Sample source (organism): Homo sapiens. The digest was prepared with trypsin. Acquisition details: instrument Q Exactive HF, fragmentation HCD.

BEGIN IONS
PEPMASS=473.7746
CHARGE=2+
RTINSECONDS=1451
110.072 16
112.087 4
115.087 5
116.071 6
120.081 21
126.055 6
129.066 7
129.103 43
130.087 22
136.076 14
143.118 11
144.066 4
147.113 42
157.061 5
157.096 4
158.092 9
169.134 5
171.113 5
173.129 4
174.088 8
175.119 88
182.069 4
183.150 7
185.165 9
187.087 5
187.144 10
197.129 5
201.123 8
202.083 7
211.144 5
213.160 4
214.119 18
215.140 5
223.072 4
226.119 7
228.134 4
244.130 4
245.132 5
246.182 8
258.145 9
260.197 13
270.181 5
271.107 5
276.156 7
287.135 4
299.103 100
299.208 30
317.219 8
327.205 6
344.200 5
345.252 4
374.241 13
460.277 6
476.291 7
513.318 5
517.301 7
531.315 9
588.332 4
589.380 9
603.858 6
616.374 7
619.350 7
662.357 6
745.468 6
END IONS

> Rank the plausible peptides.
NSGVLMVVK
Chance of being right: 99%
Other contenders: none in contention

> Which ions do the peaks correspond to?
y(1): 147.113
y(2): 246.182
y(3): 345.252
y(4): 476.291
y(5): 589.380
y(7): 745.468
b(2): 202.083
y(1)-H2O: 129.103
y(1)-NH3: 130.087
a(2): 174.088

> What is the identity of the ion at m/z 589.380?
What appears at m/z 589.380 is y(5), namely the last 5 residues (LMVVK), charge 1+.

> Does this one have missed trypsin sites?
None.